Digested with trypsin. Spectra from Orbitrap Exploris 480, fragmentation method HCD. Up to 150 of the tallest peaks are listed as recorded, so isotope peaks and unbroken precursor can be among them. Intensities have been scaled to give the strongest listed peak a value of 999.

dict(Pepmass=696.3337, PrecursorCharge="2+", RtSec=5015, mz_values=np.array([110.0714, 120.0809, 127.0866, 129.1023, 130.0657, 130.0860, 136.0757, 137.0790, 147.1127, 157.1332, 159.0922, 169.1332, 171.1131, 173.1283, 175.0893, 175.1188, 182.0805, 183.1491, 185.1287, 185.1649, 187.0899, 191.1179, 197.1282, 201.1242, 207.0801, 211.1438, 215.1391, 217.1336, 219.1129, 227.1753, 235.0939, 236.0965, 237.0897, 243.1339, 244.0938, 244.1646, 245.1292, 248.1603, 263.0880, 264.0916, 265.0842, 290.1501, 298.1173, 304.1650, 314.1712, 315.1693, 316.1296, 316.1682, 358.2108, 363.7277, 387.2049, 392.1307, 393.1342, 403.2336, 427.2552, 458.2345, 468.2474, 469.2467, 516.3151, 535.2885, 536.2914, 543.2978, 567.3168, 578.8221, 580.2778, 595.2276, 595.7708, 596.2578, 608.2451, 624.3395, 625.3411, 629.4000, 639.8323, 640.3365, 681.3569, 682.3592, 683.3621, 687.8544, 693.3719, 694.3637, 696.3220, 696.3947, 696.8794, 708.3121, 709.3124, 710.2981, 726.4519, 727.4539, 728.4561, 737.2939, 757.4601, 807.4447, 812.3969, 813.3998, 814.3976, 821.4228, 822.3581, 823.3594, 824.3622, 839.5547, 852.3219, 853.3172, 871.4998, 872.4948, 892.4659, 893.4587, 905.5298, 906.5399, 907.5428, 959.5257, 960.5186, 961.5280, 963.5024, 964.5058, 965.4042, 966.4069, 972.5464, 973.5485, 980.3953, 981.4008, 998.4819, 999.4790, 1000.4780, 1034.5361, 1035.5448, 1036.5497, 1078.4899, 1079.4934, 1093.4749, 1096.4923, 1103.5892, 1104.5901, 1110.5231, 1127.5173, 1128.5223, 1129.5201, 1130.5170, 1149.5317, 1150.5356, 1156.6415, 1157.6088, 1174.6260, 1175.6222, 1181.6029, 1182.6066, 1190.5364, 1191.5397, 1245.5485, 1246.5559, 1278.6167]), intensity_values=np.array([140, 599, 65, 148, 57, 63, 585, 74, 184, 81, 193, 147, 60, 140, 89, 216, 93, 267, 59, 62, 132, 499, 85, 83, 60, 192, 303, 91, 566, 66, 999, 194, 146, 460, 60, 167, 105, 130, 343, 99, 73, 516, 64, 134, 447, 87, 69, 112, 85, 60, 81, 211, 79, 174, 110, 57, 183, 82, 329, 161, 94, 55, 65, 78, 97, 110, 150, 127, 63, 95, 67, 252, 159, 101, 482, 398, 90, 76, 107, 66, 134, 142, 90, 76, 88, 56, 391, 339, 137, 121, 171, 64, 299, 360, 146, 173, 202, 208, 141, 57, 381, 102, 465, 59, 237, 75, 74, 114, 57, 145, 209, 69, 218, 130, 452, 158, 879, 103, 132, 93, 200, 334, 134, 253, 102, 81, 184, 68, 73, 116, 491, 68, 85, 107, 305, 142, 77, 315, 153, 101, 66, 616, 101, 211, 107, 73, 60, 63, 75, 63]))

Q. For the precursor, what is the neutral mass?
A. M = (m/z − 1.00728) × 2 = 1390.653 Da.

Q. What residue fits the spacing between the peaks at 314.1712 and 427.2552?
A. The gap amounts to 113.0840; the matching residue is leucine or isoleucine (L/I) at residue mass 113.0841.

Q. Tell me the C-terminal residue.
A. Lysine [K].

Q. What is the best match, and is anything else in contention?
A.
#1 LEALLDEC[Methylthio]TNPK	firm, 99%

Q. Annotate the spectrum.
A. 147.11 (y1); 244.16 (y2); 358.21 (y3); 737.29 (y6); 852.32 (y7); 965.40 (y8); 1078.49 (y9); 1149.53 (y10); 243.13 (b2); 314.17 (b3); 427.26 (b4); 1245.55 (b11); 129.10 (y1-H2O); 130.09 (y1-NH3); 215.14 (a2); 966.41 (y8 13C); 1079.49 (y9 13C); 1150.54 (y10 13C); 1246.56 (b11 13C)
Likely co-fragmented peptide: C[Methylthio]IEWMGGVGYTK/2 at m/z 695.31, with 248.16 (y2); 263.09 (b2); 392.13 (b3); 468.25 (y4); 567.32 (y5); 624.34 (y6); 681.36 (y7); 812.40 (y8); 998.48 (y9); 1127.52 (y10)